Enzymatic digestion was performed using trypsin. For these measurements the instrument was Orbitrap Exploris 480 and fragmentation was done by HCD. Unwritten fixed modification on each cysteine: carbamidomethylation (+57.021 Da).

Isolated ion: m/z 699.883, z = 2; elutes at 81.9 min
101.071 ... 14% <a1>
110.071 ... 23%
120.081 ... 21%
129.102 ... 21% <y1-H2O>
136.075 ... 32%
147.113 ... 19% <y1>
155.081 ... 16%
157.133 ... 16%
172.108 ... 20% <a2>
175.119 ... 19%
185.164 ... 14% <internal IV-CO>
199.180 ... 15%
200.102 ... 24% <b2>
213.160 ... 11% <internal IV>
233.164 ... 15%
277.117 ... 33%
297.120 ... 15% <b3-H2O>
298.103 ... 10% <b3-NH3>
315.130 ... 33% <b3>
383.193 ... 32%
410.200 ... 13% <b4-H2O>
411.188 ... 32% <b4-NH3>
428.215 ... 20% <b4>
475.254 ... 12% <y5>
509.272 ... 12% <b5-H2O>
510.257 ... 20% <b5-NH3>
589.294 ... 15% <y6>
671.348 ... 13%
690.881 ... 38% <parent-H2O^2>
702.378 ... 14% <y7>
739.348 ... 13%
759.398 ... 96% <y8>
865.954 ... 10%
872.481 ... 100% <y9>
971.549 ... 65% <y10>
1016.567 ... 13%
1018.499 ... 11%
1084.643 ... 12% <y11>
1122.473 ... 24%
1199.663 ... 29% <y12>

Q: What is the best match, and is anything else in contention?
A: QADIVLGLNAGAEK
Chance of being right: 99%
Lower-ranked matches: none

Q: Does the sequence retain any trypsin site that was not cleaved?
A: Missed cleavages: none.

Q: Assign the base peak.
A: m/z 872.481 is assigned as y9, that is, the last 9 residues (LGLNAGAEK), charge 1+.

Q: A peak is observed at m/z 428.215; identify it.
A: The peak at m/z 428.215 belongs to b4, i.e. the first 4 residues (QADI), charge 1+.

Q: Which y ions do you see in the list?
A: y1, y5, y6, y7, y8, y9, y10, y11 and y12.